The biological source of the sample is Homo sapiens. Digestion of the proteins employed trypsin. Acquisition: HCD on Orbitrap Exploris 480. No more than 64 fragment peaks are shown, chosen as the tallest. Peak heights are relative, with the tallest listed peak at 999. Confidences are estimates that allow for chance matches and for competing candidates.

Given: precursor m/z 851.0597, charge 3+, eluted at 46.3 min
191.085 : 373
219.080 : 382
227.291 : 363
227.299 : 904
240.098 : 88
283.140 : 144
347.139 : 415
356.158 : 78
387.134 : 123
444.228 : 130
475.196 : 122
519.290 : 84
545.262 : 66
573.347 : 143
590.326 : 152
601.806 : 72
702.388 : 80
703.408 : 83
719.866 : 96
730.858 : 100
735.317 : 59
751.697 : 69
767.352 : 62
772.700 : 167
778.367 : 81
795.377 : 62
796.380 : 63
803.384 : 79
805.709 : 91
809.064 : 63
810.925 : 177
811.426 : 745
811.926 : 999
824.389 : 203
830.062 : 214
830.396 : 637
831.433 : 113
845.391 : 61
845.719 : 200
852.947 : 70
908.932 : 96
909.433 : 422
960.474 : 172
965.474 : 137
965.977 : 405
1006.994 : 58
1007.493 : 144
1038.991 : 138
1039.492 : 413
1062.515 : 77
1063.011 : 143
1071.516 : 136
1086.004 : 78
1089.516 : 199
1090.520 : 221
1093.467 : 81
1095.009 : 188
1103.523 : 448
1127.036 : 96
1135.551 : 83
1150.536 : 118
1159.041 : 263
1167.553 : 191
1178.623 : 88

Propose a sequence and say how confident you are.
M[Oxidation]AQQM[Oxidation]LDLEEQLEEEEAARQK
How sure: 0.99

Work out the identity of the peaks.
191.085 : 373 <a2>
219.080 : 382 <b2>
227.291 : 363 <n/a>
227.299 : 904 <n/a>
240.098 : 88 <n/a>
283.140 : 144 <b3-CH4SO>
347.139 : 415 <b3>
356.158 : 78 <n/a>
387.134 : 123 <n/a>
444.228 : 130 <n/a>
475.196 : 122 <b4>
519.290 : 84 <n/a>
545.262 : 66 <y9²⁺>
573.347 : 143 <y5>
590.326 : 152 <n/a>
601.806 : 72 <y10²⁺>
702.388 : 80 <y6>
703.408 : 83 <n/a>
719.866 : 96 <n/a>
730.858 : 100 <n/a>
735.317 : 59 <b6>
751.697 : 69 <n/a>
767.352 : 62 <n/a>
772.700 : 167 <n/a>
778.367 : 81 <y19³⁺>
795.377 : 62 <n/a>
796.380 : 63 <n/a>
803.384 : 79 <n/a>
805.709 : 91 <n/a>
809.064 : 63 <n/a>
810.925 : 177 <n/a>
811.426 : 745 <n/a>
811.926 : 999 <n/a>
824.389 : 203 <n/a>
830.062 : 214 <n/a>
830.396 : 637 <n/a>
831.433 : 113 <y7>
845.391 : 61 <precursor-NH3³⁺>
845.719 : 200 <n/a>
852.947 : 70 <n/a>
908.932 : 96 <y15²⁺>
909.433 : 422 <n/a>
960.474 : 172 <y8>
965.474 : 137 <y16²⁺>
965.977 : 405 <n/a>
1006.994 : 58 <y17-CH4SO²⁺>
1007.493 : 144 <n/a>
1038.991 : 138 <y17²⁺>
1039.492 : 413 <n/a>
1062.515 : 77 <n/a>
1063.011 : 143 <n/a>
1071.516 : 136 <y9-H2O>
1086.004 : 78 <n/a>
1089.516 : 199 <y9>
1090.520 : 221 <y9 13C>
1093.467 : 81 <n/a>
1095.009 : 188 <n/a>
1103.523 : 448 <n/a>
1127.036 : 96 <n/a>
1135.551 : 83 <n/a>
1150.536 : 118 <n/a>
1159.041 : 263 <n/a>
1167.553 : 191 <n/a>
1178.623 : 88 <n/a>